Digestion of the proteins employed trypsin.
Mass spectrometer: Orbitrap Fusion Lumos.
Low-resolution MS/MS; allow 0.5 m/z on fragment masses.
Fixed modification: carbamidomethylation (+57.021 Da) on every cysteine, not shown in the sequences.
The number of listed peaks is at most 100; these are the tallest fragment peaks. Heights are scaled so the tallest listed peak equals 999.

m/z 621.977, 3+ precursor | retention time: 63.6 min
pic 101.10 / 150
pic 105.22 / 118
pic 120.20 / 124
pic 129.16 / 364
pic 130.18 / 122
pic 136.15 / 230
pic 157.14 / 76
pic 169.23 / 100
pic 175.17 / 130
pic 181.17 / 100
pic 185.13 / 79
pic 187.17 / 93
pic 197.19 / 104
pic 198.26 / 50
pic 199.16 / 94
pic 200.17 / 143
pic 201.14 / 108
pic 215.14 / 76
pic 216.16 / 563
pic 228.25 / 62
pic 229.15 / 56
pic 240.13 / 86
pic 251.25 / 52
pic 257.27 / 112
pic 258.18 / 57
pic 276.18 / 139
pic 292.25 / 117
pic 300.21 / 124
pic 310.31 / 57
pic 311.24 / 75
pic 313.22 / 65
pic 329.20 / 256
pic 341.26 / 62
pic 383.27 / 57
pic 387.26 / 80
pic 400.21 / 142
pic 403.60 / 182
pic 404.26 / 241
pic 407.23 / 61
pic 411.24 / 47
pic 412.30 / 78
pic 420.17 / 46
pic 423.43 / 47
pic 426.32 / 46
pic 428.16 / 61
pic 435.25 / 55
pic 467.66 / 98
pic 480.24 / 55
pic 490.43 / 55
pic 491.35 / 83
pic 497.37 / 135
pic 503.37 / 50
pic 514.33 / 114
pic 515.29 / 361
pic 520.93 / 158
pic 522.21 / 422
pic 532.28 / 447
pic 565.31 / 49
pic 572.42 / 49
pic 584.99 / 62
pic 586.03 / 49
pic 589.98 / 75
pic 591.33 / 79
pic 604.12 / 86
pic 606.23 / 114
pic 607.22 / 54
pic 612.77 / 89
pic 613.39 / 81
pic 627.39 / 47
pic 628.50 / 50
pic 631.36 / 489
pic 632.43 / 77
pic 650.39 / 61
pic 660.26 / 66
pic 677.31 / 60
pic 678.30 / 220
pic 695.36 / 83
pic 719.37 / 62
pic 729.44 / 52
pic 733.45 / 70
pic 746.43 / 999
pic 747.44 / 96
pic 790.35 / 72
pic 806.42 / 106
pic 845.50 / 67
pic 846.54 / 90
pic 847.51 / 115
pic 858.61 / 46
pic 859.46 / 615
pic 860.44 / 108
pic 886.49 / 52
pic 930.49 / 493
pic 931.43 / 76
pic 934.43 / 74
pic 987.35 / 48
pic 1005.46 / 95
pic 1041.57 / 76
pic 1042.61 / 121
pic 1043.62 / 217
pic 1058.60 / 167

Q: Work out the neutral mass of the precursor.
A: 1862.909 Da, found by subtracting 1.00728 from the m/z and multiplying the difference by 3.

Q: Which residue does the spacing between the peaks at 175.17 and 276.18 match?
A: The two peaks differ by 101.01; this matches threonine (T), residue mass 101.05.

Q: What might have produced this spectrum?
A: SQLADYQQALDVQQTR
Assignment confidence: 99%

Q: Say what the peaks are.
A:
136.15: Imm-Y
157.14: y(1)-H2O
175.17: y(1)
216.16: b(2)
276.18: y(2)
311.24: b(3)-H2O
329.20: b(3)
383.27: b(4)-NH3
387.26: y(3)-NH3
400.21: b(4)
404.26: y(3)
467.66: b(8)^2+
503.37: b(9)^2+
514.33: y(4)-H2O
515.29: b(5)
520.93: y(9)-H2O^2+
532.28: y(4)
613.39: y(5)-H2O
631.36: y(5)
632.43: y(5) iso1
678.30: b(6)
746.43: y(6)
747.44: y(6) iso1
806.42: b(7)
845.50: b(15)^2+
859.46: y(7)
860.44: y(7) iso1
930.49: y(8)
931.43: y(8) iso1
934.43: b(8)
1005.46: b(9)
1041.57: y(9)-NH3
1058.60: y(9)

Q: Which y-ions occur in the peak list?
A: y1, y2, y3, y4, y5, y6, y7, y8 and y9.

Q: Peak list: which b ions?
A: b2, b3, b4, b5, b6, b7, b8, b9 and b15.

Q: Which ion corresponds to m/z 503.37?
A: It is b(9)^2+ at m/z 503.37: the first 9 residues (SQLADYQQA), charge 2+.

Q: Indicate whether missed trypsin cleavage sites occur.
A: No missed sites.